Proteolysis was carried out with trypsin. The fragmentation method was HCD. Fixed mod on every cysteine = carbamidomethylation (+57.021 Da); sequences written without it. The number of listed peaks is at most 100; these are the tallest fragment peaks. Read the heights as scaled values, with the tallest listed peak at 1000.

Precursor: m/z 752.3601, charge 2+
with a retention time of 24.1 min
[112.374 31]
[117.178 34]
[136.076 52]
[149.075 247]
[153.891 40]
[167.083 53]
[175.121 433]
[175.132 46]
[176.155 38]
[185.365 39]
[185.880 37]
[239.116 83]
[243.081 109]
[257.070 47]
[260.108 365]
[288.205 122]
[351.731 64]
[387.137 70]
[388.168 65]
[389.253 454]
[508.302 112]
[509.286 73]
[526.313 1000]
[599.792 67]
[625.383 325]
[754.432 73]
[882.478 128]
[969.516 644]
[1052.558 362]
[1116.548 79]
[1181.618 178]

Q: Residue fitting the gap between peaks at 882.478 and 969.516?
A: A residue mass of 87.032, that of serine (S), matches the observed gap of 87.038.

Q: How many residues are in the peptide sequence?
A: The peptide has 12 residues.

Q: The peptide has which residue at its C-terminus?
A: It is arginine (R).

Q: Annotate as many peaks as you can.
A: y1 +R at 175.121; y2 +L at 288.205; y3 +T at 389.253; y4 +H at 526.313; y5 +V at 625.383; y7 +EQ at 882.478; y8 +S at 969.516; y9 +M(ox) at 1116.548; b2 +MQ at 260.108; b3 +Q at 388.168; y4-H2O at 508.302; y4-NH3 at 509.286; y9-CH4SO at 1052.558; b2-NH3 at 243.081; HT internal at 239.116

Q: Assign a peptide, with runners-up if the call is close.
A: MQQM(ox)SEQVHTLR [confident]